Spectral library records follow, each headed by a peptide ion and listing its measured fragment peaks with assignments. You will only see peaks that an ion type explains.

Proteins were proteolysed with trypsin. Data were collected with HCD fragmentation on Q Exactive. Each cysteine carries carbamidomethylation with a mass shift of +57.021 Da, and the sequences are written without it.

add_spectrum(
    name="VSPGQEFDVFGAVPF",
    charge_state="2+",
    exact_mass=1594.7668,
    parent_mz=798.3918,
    mz_values=[101.071, 102.056, 120.081, 166.086, 169.134, 187.108, 197.129, 205.098, 263.139, 268.167, 276.135, 283.140, 362.208, 412.183, 559.254, 674.279, 745.351, 860.375, 959.448, 1163.529, 1234.573],
    intensity_values=[2, 3, 16, 4, 3, 3, 3, 2, 100, 2, 2, 4, 2, 5, 4, 9, 3, 4, 5, 2, 4],
    ann=["immonium Q", "immonium E", "immonium F", "y1", "int(VP-CO)", "b2", "int(VP)", "int(FG)", "y2", "int(AVP)", "int(FGA)", "int(PGQ)", "y3", "int(PGQE)", "int(PGQEF)", "int(PGQEFD)", "b7", "b8", "b9", "b11", "b12"]
)
Confidence: 99%

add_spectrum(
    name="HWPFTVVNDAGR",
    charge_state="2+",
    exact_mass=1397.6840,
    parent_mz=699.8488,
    mz_values=[110.072, 120.081, 159.092, 175.119, 296.151, 303.179, 324.146, 631.319, 730.383, 831.435, 978.498, 1058.523, 1075.555, 1261.638],
    intensity_values=[18, 11, 11, 3, 54, 8, 56, 8, 3, 5, 4, 3, 100, 4],
    ann=["immonium H", "immonium F", "immonium W", "y1", "a2", "y3", "b2", "y6", "y7", "y8", "y9", "y10-NH3", "y10", "y11"]
)
Confidence: 99%